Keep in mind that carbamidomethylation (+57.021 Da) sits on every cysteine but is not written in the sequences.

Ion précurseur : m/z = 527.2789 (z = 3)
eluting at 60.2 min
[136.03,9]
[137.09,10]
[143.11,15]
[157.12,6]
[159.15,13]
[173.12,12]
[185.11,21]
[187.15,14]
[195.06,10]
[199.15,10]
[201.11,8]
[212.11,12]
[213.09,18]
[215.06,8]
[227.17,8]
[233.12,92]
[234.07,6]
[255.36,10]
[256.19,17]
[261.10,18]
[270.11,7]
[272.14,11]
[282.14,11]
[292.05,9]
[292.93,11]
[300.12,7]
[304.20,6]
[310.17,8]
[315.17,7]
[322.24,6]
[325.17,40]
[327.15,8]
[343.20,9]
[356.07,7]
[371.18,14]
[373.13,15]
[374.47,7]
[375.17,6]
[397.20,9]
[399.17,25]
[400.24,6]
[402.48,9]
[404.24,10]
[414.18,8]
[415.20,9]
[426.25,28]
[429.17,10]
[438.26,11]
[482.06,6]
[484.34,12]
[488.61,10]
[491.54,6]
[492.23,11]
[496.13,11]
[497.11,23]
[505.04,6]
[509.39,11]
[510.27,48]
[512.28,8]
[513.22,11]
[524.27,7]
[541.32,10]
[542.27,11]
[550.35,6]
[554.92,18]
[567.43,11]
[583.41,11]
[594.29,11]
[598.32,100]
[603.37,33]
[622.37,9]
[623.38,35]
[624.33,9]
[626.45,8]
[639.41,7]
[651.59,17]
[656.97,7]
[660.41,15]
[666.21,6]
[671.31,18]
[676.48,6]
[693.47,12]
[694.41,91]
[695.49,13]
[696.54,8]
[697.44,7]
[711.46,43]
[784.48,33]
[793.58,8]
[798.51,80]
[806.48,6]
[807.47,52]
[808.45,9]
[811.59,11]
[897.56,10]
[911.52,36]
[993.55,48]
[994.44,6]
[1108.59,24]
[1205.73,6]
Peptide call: FINPDWIALHTSR(+10)
Posterior probability: 0.99
Close rivals: none in contention
Elemental formula: C67[13C]6H108N16[15N]4O19 | Calculated monoisotopic mass: 1578.8182 Da | Precursor error: -2.1 ppm | Matched intensity: 38% | Backbone bonds with an ion: 11 of 12
Interpreted peaks: 159.15: imm W, 185.11: y1, 187.15: y3(2+), 233.12: a2, 261.10: b2, 272.14: y2, 373.13: y3, 375.17: b3, 404.24: y7(2+), 492.23: y4-18, 510.27: y4, 554.92: y9(2+), 603.37: y10(2+), 623.38: y5, 624.33: y5 M+1, 660.41: y11(2+), 676.48: y6-18, 694.41: y6, 695.49: y6 M+1, 807.47: y7, 808.45: y7 M+1, 993.55: y8, 994.44: y8 M+1, 1108.59: y9, 1205.73: y10

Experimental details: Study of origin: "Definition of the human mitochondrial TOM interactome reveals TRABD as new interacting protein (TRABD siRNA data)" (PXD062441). The origin of the sample is Homo sapiens. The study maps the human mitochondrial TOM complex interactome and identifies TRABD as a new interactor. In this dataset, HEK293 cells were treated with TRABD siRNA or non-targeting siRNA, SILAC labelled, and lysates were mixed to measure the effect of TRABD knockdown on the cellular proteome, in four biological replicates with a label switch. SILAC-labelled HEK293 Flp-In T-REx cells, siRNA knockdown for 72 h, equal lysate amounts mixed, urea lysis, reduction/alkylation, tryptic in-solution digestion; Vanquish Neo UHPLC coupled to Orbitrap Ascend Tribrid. Protease used: trypsin. Note that the data were acquired on Orbitrap Ascend with HCD fragmentation. Fragment tolerance: 0.5 m/z.